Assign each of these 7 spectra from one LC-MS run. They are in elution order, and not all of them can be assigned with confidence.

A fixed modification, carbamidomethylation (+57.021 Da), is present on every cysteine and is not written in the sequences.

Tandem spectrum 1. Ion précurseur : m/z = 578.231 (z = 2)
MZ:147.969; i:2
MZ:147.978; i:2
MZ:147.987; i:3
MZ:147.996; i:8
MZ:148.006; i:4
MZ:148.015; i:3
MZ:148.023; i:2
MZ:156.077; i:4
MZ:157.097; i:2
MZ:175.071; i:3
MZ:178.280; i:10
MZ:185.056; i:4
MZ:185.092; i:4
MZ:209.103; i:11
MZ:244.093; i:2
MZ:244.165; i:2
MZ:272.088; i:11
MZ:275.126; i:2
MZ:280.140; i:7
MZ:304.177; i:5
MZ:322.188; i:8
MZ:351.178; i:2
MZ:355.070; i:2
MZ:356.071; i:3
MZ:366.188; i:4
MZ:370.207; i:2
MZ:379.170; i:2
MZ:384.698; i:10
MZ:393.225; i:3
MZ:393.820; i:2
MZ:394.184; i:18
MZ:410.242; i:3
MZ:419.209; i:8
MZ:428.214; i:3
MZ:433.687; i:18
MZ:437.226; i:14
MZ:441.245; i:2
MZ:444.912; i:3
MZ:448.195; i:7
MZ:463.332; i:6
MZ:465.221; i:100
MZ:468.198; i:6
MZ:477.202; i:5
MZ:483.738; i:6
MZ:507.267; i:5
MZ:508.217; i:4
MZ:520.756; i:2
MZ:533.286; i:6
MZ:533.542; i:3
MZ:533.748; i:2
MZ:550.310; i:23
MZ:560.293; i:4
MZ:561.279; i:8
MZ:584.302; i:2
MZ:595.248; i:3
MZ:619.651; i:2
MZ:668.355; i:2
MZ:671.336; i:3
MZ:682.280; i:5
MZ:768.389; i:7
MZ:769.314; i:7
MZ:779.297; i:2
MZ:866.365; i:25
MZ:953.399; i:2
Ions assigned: 244.165 (y2 +PK) | 508.217 (y4 +PS[Phospho]) | 595.248 (y5 +S) | 682.280 (y6 +S) | 769.314 (y7 +S) | 866.365 (y8 +P) | 433.687 (y8 2+) | 953.399 (y9 +S) | 477.202 (y9 2+) | 410.242 (y4-H3PO4) | 584.302 (y6-H3PO4) | 671.336 (y7-H3PO4) | 768.389 (y8-H3PO4) | 384.698 (y8-H3PO4 2+) | 428.214 (y9-H3PO4 2+) | 468.198 (y9-H2O 2+) | 185.056 (b2-H2O) | 272.088 (b3-H2O) | 175.071 (a2)
Best match: DSSPSSSPS[Phospho]PK 95%
Formula: C43H71N12O23P
Backbone bonds with an ion: 7 of 10
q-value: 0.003
Protein's organism: Homo sapiens

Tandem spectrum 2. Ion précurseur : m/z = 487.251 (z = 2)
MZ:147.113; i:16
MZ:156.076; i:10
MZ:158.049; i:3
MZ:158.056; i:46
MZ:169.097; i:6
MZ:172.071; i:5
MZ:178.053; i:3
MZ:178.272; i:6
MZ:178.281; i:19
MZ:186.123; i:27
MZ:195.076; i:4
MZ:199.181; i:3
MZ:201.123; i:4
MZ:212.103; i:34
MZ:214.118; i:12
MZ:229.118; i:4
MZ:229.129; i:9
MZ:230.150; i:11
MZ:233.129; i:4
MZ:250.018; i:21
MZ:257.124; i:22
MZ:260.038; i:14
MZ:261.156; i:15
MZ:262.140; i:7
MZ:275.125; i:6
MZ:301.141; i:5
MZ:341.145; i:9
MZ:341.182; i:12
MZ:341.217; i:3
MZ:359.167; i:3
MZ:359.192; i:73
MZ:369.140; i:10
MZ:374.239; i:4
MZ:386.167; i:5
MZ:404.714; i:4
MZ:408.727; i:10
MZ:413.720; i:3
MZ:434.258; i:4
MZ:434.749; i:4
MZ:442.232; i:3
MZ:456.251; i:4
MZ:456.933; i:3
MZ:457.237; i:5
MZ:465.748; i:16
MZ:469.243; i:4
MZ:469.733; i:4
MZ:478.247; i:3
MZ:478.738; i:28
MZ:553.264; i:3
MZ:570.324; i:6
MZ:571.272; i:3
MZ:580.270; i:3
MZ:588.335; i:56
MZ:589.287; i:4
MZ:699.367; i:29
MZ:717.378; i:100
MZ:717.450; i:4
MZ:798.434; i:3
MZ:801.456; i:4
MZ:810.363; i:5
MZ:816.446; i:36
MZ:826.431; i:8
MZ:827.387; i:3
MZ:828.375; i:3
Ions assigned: 147.113 (y1 +K) | 262.140 (y2 +D) | 359.192 (y3 +P) | 588.335 (y5 +TK) | 717.378 (y6 +E) | 816.446 (y7 +V) | 408.727 (y7 2+) | 158.056 (b1 +[Carbamyl]-N) | 257.124 (b2 +V) | 386.167 (b3 +E) | 827.387 (b7) | 341.182 (y3-H2O) | 570.324 (y5-H2O) | 699.367 (y6-H2O) | 798.434 (y7-H2O) | 369.140 (b3-NH3) | 810.363 (b7-NH3) | 229.129 (a2) | 478.247 (precursor-H2O 2+) | 478.738 (precursor-NH3 2+) | 201.123 (int VE-CO) | 229.118 (int VE) | 230.150 (int TK) | 442.232 (int TKPD)
Best match: [Carbamyl]-NVETKPDK 90%
Formula: C40H68N12O16
Backbone bonds with an ion: 6 of 7
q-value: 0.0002
Protein's organism: Homo sapiens

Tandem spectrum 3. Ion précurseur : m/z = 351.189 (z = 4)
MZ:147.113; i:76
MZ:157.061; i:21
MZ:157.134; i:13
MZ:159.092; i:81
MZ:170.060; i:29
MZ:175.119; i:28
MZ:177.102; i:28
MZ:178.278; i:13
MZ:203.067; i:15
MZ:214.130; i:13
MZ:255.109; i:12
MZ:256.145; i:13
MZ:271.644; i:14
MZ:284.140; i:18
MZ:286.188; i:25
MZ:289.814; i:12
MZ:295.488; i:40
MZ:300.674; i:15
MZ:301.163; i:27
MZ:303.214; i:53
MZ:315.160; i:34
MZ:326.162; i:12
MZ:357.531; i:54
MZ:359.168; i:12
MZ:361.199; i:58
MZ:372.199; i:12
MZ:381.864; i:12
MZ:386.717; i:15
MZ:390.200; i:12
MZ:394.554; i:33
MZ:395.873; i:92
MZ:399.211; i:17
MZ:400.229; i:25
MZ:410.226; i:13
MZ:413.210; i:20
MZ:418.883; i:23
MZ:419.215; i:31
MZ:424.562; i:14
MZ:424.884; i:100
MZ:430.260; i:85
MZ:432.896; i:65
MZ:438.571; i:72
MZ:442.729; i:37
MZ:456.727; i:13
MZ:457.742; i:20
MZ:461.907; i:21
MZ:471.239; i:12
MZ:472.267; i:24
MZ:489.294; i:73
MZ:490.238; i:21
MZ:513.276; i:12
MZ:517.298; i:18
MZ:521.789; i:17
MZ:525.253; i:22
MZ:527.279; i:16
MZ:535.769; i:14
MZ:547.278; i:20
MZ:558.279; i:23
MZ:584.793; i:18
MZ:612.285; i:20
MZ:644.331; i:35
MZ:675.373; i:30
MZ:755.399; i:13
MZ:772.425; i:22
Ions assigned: 147.113 (y1 +K) | 303.214 (y2 +R) | 489.294 (y3 +W) | 675.373 (y4 +W) | 772.425 (y5 +P) | 386.717 (y5 2+) | 521.789 (y7 2+ +NR) | 400.229 (y8 3+ +R) | 438.571 (y9 3+ +D) | 203.067 (b2 +SD) | 359.168 (b3 +R) | 315.160 (b5 2+ +NR) | 456.727 (b7 2+ +PW) | 418.883 (b9 3+ +WR) | 286.188 (y2-NH3) | 472.267 (y3-NH3) | 755.399 (y5-NH3) | 513.276 (y7-NH3 2+) | 612.285 (b5-NH3) | 159.092 (imm. W) | 419.215 (b9 3+ isotope)
Best match: SDRNRPWWRK isolated at M+1 99%
Formula: C62H93N23O15
Backbone bonds with an ion: 8 of 9
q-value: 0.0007
Protein's organism: Homo sapiens

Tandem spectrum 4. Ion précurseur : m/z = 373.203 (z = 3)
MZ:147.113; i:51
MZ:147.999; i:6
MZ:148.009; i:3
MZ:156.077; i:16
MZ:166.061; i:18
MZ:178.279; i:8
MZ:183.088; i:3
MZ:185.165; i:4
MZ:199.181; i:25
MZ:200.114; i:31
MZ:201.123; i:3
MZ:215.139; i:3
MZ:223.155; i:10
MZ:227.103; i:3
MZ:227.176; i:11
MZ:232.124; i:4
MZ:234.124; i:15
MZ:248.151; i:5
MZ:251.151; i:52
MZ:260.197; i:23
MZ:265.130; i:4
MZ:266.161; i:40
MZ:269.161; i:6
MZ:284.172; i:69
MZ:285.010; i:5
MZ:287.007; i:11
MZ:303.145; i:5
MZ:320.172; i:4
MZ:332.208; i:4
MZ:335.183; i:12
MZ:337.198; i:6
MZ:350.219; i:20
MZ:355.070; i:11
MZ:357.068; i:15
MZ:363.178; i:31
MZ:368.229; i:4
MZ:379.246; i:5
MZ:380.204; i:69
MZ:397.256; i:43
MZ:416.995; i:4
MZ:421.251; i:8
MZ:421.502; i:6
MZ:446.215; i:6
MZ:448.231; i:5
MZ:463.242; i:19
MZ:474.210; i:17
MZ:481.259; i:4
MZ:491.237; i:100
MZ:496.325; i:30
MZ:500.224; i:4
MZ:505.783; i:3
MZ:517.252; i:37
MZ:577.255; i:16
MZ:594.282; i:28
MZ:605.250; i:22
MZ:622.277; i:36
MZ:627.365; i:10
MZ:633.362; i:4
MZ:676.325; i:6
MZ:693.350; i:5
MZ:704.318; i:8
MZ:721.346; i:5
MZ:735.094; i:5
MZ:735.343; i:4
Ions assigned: 147.113 (y1 +K) | 284.172 (y2 +H) | 397.256 (y3 +I) | 496.325 (y4 +V) | 627.365 (y5 +M) | 200.114 (b1 +[Carbamyl]-R) | 363.178 (b2 +Y) | 491.237 (b3 +Q) | 622.277 (b4 +M) | 721.346 (b5 +V) | 266.161 (y2-H2O) | 379.246 (y3-H2O) | 474.210 (b3-NH3) | 605.250 (b4-NH3) | 704.318 (b5-NH3) | 335.183 (a2) | 463.242 (a3) | 594.282 (a4) | 693.350 (a5) | 223.155 (int IH-CO) | 251.151 (int IH) | 350.219 (int VIH) | 481.259 (int MVIH)
Best match: [Carbamyl]-RYQMVIHK 85%
Formula: C49H80N16O12S
Backbone bonds with an ion: 7 of 7
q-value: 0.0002
Protein's organism: Homo sapiens

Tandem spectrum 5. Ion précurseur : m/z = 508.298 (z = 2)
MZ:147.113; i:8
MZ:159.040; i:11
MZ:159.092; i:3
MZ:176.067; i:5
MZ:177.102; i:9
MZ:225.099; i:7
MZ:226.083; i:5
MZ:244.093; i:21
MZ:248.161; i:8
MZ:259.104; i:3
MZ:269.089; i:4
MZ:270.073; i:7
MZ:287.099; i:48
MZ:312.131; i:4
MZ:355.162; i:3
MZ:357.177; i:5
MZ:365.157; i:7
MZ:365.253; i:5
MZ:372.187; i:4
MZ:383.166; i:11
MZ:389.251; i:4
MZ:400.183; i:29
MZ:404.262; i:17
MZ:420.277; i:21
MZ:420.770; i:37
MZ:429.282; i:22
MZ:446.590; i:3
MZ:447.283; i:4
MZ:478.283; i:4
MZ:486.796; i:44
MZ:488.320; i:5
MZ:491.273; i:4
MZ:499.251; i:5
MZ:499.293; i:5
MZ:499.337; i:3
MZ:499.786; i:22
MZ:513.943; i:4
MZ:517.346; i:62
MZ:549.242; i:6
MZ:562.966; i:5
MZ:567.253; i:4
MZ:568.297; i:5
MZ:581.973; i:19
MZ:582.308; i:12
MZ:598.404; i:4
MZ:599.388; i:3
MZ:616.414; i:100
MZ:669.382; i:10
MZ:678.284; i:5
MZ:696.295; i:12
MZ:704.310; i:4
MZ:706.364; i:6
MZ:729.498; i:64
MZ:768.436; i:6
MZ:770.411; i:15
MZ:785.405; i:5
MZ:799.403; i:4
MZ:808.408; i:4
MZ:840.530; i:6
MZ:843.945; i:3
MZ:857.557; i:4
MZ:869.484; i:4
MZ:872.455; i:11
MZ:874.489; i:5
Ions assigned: 147.113 (y1 +K) | 248.161 (y2 +T) | 404.262 (y3 +R) | 517.346 (y4 +L) | 616.414 (y5 +V) | 729.498 (y6 +L) | 365.253 (y6 2+) | 857.557 (y7 +Q) | 429.282 (y7 2+) | 159.040 (b1 +[Carbamyl]-D) | 287.099 (b2 +Q) | 400.183 (b3 +L) | 499.251 (b4 +V) | 768.436 (b6 +LR) | 869.484 (b7 +T) | 499.337 (y4-H2O) | 598.404 (y5-H2O) | 599.388 (y5-NH3) | 840.530 (y7-NH3) | 420.277 (y7-H2O 2+) | 420.770 (y7-NH3 2+) | 269.089 (b2-H2O) | 270.073 (b2-NH3) | 259.104 (a2) | 372.187 (a3) | 499.293 (precursor-H2O 2+) | 499.786 (precursor-NH3 2+)
Best match: [Carbamyl]-DQLVLRTK 85%
Formula: C43H78N14O14
Backbone bonds with an ion: 7 of 7
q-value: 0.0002

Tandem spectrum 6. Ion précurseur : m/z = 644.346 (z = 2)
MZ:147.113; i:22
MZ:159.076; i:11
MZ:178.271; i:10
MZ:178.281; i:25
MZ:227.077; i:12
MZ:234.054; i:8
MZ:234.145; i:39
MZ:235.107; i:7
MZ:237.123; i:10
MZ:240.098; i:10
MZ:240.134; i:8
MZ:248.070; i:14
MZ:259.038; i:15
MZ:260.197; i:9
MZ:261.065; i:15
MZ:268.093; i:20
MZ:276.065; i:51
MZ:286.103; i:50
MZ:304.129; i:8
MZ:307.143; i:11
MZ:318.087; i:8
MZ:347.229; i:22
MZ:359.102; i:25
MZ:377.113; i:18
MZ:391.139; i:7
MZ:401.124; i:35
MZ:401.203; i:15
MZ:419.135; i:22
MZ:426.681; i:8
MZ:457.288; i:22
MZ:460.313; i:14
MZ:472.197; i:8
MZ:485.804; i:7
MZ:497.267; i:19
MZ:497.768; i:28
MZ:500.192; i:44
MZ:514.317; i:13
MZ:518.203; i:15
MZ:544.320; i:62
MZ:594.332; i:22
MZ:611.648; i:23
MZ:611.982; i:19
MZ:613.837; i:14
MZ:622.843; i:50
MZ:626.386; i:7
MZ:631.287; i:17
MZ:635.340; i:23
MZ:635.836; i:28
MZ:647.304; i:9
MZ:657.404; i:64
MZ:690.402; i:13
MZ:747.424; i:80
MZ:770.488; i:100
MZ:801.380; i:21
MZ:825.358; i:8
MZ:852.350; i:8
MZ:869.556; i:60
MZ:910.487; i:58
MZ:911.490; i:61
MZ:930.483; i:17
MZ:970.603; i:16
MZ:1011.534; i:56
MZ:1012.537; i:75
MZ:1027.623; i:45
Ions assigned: 147.113 (y1 +K) | 457.288 (y4 +GPR) | 544.320 (y5 +S) | 657.404 (y6 +L) | 770.488 (y7 +L) | 869.556 (y8 +V) | 970.603 (y9 +T) | 485.804 (y9 2+) | 1027.623 (y10 +G) | 514.317 (y10 2+) | 594.332 (y11 2+ +C) | 261.065 (b2 +[Carbamyl]-GC) | 318.087 (b3 +G) | 419.135 (b4 +T) | 518.203 (b5 +V) | 631.287 (b6 +L) | 401.124 (b4-H2O) | 500.192 (b5-H2O) | 391.139 (a4) | 635.340 (precursor-H2O 2+) | 635.836 (precursor-NH3 2+)
Best match: [Carbamyl]-GCGTVLLSGPRK 85%
Formula: C53H94N18O17S
Backbone bonds with an ion: 9 of 11
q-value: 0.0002
Protein's organism: Homo sapiens

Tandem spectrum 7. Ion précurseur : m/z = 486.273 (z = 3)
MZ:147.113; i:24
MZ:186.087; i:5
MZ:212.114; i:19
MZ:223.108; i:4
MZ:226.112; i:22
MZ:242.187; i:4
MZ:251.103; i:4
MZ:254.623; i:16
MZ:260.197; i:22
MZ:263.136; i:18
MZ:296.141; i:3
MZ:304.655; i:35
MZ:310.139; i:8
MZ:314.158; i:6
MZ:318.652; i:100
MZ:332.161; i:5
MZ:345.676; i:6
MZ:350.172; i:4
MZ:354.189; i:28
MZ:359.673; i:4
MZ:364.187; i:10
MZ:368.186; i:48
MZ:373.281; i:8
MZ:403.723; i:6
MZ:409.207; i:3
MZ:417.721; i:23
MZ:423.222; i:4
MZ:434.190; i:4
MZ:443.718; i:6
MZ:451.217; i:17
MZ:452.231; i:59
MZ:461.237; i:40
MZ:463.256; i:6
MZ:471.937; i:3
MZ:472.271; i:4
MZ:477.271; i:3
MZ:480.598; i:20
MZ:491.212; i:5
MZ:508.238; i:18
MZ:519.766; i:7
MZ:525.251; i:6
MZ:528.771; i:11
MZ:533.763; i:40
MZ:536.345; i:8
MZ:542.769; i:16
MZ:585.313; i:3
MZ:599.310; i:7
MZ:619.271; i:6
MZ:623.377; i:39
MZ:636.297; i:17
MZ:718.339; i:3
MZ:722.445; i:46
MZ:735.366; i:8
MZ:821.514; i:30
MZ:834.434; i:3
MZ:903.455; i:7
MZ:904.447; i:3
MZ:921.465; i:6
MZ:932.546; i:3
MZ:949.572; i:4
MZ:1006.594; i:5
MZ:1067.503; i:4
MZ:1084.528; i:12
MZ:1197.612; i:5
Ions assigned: 147.113 (y1 +K) | 260.197 (y2 +L) | 373.281 (y3 +L) | 536.345 (y4 +Y) | 623.377 (y5 +S) | 722.445 (y6 +V) | 821.514 (y7 +V) | 949.572 (y8 +Q) | 1006.594 (y9 +G) | 314.158 (b2 +[Carbamyl]-RN) | 451.217 (b3 +H) | 226.112 (b3 2+) | 508.238 (b4 +G) | 254.623 (b4 2+) | 636.297 (b5 +Q) | 318.652 (b5 2+) | 735.366 (b6 +V) | 368.186 (b6 2+) | 834.434 (b7 +V) | 417.721 (b7 2+) | 921.465 (b8 +S) | 461.237 (b8 2+) | 1084.528 (b9 +Y) | 542.769 (b9 2+) | 1197.612 (b10 +L) | 599.310 (b10 2+) | 242.187 (y2-H2O) | 932.546 (y8-NH3) | 434.190 (b3-NH3) | 491.212 (b4-NH3) | 619.271 (b5-NH3) | 310.139 (b5-NH3 2+) | 718.339 (b6-NH3) | 359.673 (b6-NH3 2+) | 409.207 (b7-NH3 2+) | 903.455 (b8-H2O) | 904.447 (b8-NH3) | 452.231 (b8-H2O 2+) | 1067.503 (b9-NH3) | 533.763 (b9-H2O 2+) | 423.222 (a3) | 480.598 (precursor-NH3 3+) | 186.087 (int GQ) | 223.108 (int SY-CO) | 251.103 (int SY) | 332.161 (int VSY-H2O) | 350.172 (int VSY) | 364.187 (int SYL) | 463.256 (int VSYL) | 477.271 (int SYLL)
Best match: [Carbamyl]-RNHGQVVSYLLK 70%

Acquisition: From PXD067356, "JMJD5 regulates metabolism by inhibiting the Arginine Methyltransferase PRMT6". Species listed for the study: Homo sapiens and Mus musculus. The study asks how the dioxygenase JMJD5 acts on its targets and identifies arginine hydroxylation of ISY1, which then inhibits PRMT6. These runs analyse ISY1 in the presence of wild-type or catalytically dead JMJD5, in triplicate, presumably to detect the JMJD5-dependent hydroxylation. Conditions of this sample: genotype: JMJD5 wild type. Proteins were digested with trypsin. Fragment spectra were generated by HCD and measured on Orbitrap Fusion Lumos.